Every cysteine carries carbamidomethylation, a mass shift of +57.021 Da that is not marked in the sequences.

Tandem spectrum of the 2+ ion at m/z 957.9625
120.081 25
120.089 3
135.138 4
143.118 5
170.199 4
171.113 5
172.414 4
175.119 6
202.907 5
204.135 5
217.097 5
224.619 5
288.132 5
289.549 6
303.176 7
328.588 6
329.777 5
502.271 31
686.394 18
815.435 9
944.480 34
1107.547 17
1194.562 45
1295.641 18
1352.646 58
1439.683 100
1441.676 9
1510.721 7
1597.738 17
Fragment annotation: 175.119 -> y1+; 303.176 -> y2+; 502.271 -> y4+; 686.394 -> y6+; 815.435 -> y7+; 944.480 -> y8+; 1107.547 -> y9+; 1194.562 -> y10+; 1295.641 -> y11+; 1352.646 -> y12+; 1439.683 -> y13+; 1510.721 -> y14+; 1597.738 -> y15+; 171.113 -> b2+; 143.118 -> a2+; 120.081 -> imm(F)
Ranked matches:
  GLFSASGTSYEEAIAQQR	99%
Formula: C82H127N23O30 | Precursor error: -0.8 ppm | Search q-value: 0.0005 | Peptide ends: one end was not made by the enzyme

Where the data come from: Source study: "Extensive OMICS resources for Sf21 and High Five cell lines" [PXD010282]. Organisms in this study: Spodoptera frugiperda and Trichoplusia ni. Digested with trypsin. Peaks come from MaxQuant's processed lists, in which most multiply charged fragments are given as 1+.